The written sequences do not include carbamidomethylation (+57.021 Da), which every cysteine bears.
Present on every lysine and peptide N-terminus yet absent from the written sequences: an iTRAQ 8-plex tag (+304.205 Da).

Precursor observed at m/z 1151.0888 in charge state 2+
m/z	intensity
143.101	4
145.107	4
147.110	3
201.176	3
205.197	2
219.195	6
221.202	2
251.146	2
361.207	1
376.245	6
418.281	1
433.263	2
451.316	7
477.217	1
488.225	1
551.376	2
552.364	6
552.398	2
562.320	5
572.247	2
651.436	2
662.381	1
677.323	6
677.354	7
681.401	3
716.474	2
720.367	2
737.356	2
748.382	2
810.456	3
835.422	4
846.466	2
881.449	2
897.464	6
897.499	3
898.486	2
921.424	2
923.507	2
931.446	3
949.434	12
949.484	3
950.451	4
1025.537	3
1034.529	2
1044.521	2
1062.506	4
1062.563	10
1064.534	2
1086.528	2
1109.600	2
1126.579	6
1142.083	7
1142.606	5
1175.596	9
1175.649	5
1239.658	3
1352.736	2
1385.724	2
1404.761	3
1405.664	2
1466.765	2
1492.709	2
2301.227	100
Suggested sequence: AGEDASNIITQSEETK
Confidence: confident
PTMs: only the fixed ones
Monoisotopic mass: 2300.1957 Da
Precursor error: -14.2 ppm
Backbone bonds with an ion: 15 of 15
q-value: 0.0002
Protein: serine--tRNA ligase (Ahy_A06g029536, A0A445CTG6)
Order not shown by the fragments: none
Explained peaks: 376.245 = b(1)+, 433.263 = b(2)+, 451.316 = y(1)+, 552.364 = y(2)+, 562.320 = b(3)+, 677.354 = b(4)+, 681.401 = y(3)+, 748.382 = b(5)+, 810.456 = y(4)+, 835.422 = b(6)+, 897.499 = y(5)+, 931.446 = b(7)-H2O+, 949.434 = b(7)+, 1025.537 = y(6)+, 1044.521 = b(8)-H2O+, 1126.579 = y(7)+, 1142.083 = p-H2O++, 1142.606 = p-NH3++, 1239.658 = y(8)+, 1352.736 = y(9)+

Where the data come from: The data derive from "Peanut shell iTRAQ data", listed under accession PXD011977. The specimen is from Arachis hypogaea. Proteins were cut into peptides with trypsin. Run on TripleTOF 5600.